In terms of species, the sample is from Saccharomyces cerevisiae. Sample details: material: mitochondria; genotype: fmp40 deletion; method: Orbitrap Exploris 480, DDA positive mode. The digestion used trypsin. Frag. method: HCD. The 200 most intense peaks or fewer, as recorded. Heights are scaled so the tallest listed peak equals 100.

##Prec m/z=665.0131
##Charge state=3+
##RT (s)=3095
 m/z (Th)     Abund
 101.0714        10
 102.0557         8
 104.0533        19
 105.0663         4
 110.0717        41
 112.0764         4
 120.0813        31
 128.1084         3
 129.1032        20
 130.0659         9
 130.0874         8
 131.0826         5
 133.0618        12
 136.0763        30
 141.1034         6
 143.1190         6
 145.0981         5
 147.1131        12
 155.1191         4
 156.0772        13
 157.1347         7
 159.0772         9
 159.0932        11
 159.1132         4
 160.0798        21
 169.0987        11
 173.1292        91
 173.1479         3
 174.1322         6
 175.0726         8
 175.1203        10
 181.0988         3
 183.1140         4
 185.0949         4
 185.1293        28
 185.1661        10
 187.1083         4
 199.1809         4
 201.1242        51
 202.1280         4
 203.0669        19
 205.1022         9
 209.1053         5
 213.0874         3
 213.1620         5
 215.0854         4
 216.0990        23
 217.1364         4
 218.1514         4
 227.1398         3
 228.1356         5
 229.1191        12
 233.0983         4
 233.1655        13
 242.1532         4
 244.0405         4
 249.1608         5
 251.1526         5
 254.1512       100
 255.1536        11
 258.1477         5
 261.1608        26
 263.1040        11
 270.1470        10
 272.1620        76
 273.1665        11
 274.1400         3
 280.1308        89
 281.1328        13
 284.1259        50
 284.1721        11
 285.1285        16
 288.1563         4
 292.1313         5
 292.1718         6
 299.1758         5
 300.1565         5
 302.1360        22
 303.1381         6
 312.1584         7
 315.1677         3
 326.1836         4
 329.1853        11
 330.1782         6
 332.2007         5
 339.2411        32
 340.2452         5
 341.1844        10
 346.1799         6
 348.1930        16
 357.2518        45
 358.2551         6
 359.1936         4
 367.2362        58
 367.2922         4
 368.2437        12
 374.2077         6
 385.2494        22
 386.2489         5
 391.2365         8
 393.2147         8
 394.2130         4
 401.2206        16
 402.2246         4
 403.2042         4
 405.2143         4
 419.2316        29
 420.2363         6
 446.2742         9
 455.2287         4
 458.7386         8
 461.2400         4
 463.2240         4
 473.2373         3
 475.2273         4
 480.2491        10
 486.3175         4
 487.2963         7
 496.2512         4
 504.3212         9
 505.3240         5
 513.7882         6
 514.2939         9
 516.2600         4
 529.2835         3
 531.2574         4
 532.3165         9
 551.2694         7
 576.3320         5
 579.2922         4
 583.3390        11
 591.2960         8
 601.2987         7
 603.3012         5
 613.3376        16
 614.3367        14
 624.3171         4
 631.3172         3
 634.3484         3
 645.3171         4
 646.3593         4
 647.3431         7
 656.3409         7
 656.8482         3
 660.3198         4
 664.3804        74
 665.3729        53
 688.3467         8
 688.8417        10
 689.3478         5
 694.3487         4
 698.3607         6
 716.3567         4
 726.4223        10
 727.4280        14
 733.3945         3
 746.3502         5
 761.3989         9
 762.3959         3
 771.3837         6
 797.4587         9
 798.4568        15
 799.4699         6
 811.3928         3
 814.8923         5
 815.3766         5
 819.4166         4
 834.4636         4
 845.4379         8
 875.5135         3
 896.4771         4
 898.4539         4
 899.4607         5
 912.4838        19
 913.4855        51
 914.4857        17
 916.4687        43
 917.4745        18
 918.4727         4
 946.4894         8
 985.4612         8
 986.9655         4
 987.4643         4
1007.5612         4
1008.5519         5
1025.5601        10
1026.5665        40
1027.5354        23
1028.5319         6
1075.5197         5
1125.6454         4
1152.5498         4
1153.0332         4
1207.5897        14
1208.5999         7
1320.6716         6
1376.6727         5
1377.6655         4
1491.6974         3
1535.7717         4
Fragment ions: y1 +H at 156.0772 | y3 +GL at 326.1836 | y5 +HL at 576.3320 | y7 +EN at 819.4166 | y8 +P at 916.4687 | y8++ at 458.7386 | y10 +YQ at 1207.5897 | y11 +L at 1320.6716 | y13 +SQ at 1535.7717 | b2 +SL at 201.1242 | b3 +S at 288.1563 | b4 +A at 359.1936 | y2-H2O at 251.1526 | y8-H2O at 898.4539 | y12-NH3++ at 716.3567 | b2-H2O at 183.1140 | b3-H2O at 270.1470 | b4-H2O at 341.1844 | a2 at 173.1292 | immonium Q at 101.0714 | immonium E at 102.0557 | immonium H at 110.0717 | immonium Y at 136.0763 | a2 M+1 at 174.1322 | b2 M+1 at 202.1280 | y8-H2O M+1 at 899.4607 | y8 M+1 at 917.4745 | y8 M+2 at 918.4727 | y10 M+1 at 1208.5999
Sequence: SLSAVSQLYQPENHLGLH [0.75]; none of these [0.25]